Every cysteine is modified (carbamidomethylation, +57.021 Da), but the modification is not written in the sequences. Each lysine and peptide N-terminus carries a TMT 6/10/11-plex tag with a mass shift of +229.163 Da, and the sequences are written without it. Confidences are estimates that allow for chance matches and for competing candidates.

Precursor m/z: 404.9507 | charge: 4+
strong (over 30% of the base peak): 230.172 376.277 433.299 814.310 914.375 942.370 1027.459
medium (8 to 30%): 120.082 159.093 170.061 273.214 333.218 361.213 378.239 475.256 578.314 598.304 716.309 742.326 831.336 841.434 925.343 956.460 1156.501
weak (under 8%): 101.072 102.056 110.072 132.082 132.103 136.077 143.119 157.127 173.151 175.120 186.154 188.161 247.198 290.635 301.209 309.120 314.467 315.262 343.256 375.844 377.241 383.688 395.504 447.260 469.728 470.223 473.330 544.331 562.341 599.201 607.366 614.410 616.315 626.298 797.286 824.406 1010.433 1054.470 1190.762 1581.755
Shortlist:
* MNWDQIEGK + a calcium ion in place of two protons (+37.947 Da) (site open)	0.90
Observed mass: 1615.774 Da
Fragment matches:
immonium Q	101.072
immonium E	102.056
immonium W	159.093
intact tag	230.172
a1	333.218
b1	361.213
y1	376.277
y2	433.299
a2	447.260
y6-H2O++	469.728
y6-NH3++	470.223
b2	475.256
y3-H2O	544.331
y3	562.341
b4-NH3	797.286
b4	814.310
a5	914.375
b5-NH3	925.343
b5	942.370
y6	956.460

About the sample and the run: This sample is of Cupriavidus necator H16 origin. Experimental condition: strain: H16; material: cells. The enzyme used for digestion was trypsin. The instrument used was Q Exactive. Peaks come from MaxQuant's processed lists, in which most multiply charged fragments are given as 1+.